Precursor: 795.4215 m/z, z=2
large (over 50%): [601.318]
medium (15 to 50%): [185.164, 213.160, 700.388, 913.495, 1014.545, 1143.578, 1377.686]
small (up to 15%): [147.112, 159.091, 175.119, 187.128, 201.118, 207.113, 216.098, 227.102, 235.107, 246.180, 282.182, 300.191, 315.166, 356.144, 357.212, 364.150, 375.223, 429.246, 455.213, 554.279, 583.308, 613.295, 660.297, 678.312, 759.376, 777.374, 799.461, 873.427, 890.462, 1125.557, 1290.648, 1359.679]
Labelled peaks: y1 = 147.112, a2 = 185.164, SF-CO internal = 207.113, b2 = 213.160, TN internal = 216.098, PE internal = 227.102, SF internal = 235.107, y2 = 246.180, b3-H2O = 282.182, b3 = 300.191, TNV internal = 315.166, PEE internal = 356.144, y3-H2O = 357.212, SFE internal = 364.150, y3 = 375.223, b4-H2O = 429.246, VPEE internal = 455.213, y5-H2O = 583.308, y5 = 601.318, y6 = 700.388, y7 = 799.461, b8-NH3 = 873.427, b8 = 890.462, y8 = 913.495, y9 = 1014.545, y10 = 1143.578, y11 = 1290.648, y12-H2O = 1359.679, y12 = 1377.686
Call: LVSFETNVVPEEVK
Chance of being right: 0.99
Not ruled out: n/a
Modified residues: none
Chemical formula: C72H116N16O24
Precursor mass error: -4.0 ppm
Share of listed intensity explained: 89%
Cleavages seen: 11 of 13
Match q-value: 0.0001
Neutral mass: 1588.828 Da
Stretches of unproven order: L1-V2, P10-E11

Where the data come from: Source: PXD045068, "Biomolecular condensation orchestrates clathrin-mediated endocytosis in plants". The sample analysed here came from Arabidopsis thaliana. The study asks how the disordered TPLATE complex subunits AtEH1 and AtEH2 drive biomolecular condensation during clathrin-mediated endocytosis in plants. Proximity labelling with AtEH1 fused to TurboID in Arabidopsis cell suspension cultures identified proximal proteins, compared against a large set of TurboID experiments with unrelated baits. Peptides were generated by digestion with trypsin. Measured on Q Exactive.